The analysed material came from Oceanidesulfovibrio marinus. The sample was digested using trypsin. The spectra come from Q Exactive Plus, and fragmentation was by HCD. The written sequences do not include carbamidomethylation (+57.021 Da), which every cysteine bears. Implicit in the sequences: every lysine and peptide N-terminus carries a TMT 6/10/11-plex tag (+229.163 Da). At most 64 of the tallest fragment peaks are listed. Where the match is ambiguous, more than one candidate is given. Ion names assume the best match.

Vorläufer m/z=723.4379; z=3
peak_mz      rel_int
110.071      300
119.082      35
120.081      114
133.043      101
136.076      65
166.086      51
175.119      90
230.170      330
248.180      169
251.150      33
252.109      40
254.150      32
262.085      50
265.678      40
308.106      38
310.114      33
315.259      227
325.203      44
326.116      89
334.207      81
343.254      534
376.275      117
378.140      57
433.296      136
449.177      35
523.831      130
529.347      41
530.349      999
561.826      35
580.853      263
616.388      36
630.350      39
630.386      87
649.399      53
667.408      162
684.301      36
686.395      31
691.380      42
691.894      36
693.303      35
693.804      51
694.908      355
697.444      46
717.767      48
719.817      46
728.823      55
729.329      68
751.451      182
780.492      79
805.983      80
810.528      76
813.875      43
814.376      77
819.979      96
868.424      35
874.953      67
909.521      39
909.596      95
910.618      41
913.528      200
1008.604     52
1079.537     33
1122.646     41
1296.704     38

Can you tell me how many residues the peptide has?
Residues: 16.

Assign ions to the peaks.
y1 at 376.275; y2 at 433.296; y3 at 530.349; y3^2 at 265.678; y4 at 667.408; y4^2 at 334.207; y5 at 780.492; y7 at 1008.604; y8 at 1122.646; y8^2 at 561.826; y9^2 at 630.350; y15^2 at 913.528; b1 at 343.254; b5 at 697.444; b6 at 810.528; b7 at 909.596; b8^2 at 523.831; b9^2 at 580.853; b10^2 at 630.386; b11^2 at 694.908; b12^2 at 751.451; b13^2 at 819.979; y4-H2O at 649.399; b11-NH3^2 at 686.395; a1 at 315.259; precursor-NH3^3 at 717.767; internal LH at 251.150; internal HN at 252.109; internal PVG at 254.150; immonium H at 110.071; whole tag at 230.170

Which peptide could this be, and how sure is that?
- IPVGTIVHNVELHPGK (confidence 99%)

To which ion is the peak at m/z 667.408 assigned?
Assignment for m/z 667.408: y4, i.e. the last 4 residues (HPGK), charge 1+.

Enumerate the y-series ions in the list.
y1, y2, y3, y4, y5, y7, y8, y9 and y15.

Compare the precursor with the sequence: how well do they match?
The m/z should be 723.4367 in theory, so the error is +1.6 ppm.